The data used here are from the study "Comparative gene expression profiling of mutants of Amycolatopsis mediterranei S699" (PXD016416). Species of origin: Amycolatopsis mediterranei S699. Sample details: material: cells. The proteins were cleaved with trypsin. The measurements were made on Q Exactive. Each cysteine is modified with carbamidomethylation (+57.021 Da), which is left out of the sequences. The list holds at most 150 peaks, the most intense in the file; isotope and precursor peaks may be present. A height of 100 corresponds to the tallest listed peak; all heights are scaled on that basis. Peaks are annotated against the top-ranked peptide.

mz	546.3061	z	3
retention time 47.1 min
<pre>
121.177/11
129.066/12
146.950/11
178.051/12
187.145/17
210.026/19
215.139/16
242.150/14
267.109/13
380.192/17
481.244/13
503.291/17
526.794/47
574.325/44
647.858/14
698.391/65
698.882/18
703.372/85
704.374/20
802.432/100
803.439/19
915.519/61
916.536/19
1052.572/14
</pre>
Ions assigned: 503.291 = y4; 574.325 = y5; 703.372 = y6; 802.432 = y7; 915.519 = y8; 1052.572 = y9; 526.794 = y9 2+; 647.858 = y11 2+; 698.391 = y12 2+; 129.066 = b2; 242.150 = b3; 916.536 = b9-H2O; 187.145 = internal-LT-CO; 215.139 = internal-LT; 267.109 = internal-EH; 380.192 = internal-LEH; 704.374 = y6 13C; 803.439 = y7 13C
Candidates:
1. AGLTLEHLVEATQVR (confidence 99%)
Calculated monoisotopic mass: 1635.8944 Da; Share of listed intensity explained: 88%; Backbone bonds with an ion: 9 of 14; Protein's organism: Amycolatopsis mediterranei; Stretches of unproven order: A1-G2, L5-E6, T12-R15